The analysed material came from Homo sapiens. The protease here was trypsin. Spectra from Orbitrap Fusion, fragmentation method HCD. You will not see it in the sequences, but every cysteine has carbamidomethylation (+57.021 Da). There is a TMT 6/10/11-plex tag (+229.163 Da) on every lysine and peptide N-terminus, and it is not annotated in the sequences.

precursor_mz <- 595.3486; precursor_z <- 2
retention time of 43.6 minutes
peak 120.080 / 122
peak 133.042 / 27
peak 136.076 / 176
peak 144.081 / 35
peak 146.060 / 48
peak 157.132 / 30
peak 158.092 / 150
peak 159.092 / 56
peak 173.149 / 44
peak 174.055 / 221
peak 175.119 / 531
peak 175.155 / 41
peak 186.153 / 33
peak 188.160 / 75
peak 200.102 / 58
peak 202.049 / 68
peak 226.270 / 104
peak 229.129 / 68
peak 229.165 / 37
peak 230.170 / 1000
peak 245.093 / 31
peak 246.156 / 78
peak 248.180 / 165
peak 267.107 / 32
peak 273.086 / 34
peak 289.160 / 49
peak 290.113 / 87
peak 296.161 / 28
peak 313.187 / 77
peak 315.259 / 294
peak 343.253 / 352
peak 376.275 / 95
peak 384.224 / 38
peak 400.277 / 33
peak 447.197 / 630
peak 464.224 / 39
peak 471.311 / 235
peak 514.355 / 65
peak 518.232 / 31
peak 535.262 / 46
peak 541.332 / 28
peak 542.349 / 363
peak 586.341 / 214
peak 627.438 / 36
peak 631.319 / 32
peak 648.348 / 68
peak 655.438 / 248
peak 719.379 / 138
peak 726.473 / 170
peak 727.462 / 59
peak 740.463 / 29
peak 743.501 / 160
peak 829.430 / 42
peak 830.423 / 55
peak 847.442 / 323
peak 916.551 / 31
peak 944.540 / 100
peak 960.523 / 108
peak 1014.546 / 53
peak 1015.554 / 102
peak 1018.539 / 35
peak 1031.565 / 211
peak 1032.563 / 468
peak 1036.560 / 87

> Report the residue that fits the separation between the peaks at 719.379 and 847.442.
For a gap of 128.063, the match is glutamine (Q), with residue mass 128.059.

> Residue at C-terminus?
That is arginine (R).

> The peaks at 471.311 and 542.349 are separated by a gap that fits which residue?
Between the peaks lies a gap of 71.038, matching alanine (A), for which the residue mass is 71.037.

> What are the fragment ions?
230.170: whole tag, 447.197: y3-NH3, 175.119: y1, 542.349: b3, 343.253: b1, 847.442: y7, 315.259: a1, 655.438: b4, 471.311: b2, 586.341: p-H2O^2, 726.473: b5, 158.092: y1-NH3, 719.379: y6, 944.540: b6, 290.113: int(AW(diox)), 246.156: y2, 313.187: int(QAI), 648.348: y5, 229.129: y2-NH3, 514.355: a3, 200.102: int(QA), 159.092: Imm-W, 830.423: y7-NH3, 535.262: y4, 464.224: y3, 384.224: int(QAIA), 627.438: a4, 631.319: y5-NH3, 518.232: y4-NH3

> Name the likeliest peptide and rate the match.
IQAIAW(diox)AR, high

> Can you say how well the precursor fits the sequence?
Error +0.7 ppm vs. calculated m/z 595.3482.

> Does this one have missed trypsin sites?
None.